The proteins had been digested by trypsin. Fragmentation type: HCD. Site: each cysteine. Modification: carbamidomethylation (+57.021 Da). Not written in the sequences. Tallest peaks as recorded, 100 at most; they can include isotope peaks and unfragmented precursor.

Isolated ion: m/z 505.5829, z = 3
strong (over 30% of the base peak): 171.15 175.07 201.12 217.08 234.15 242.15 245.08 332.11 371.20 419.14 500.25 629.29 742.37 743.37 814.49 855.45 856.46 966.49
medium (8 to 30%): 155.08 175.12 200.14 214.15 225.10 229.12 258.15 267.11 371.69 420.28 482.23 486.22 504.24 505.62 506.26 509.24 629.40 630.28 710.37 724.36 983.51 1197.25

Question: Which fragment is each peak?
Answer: 742.37 -> y6, 855.45 -> y7, 629.29 -> y5, 175.07 -> b2, 419.14 -> b4, 371.20 -> y3, 743.37 -> y6 isotope, 201.12 -> int DI-CO, 332.11 -> int SED, 242.15 -> int IQ, 245.08 -> int ED, 234.15 -> y2, 217.08 -> int SE, 500.25 -> y4, 966.49 -> y8-NH3, 486.22 -> int EDIQ, 225.10 -> int HS, 983.51 -> y8, 482.23 -> y4-H2O, 509.24 -> int LEEH, 267.11 -> int EH, 371.69 -> y6++, 724.36 -> y6-H2O, 229.12 -> int DI, 214.15 -> int IQ-CO

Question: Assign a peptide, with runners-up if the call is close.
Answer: SSEDIQILEEHSK
Match confidence: very high, 99%

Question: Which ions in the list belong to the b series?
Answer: b2 and b4.

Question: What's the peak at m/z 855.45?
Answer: That peak, m/z 855.45, is y7: the last 7 residues (ILEEHSK), charge 1+.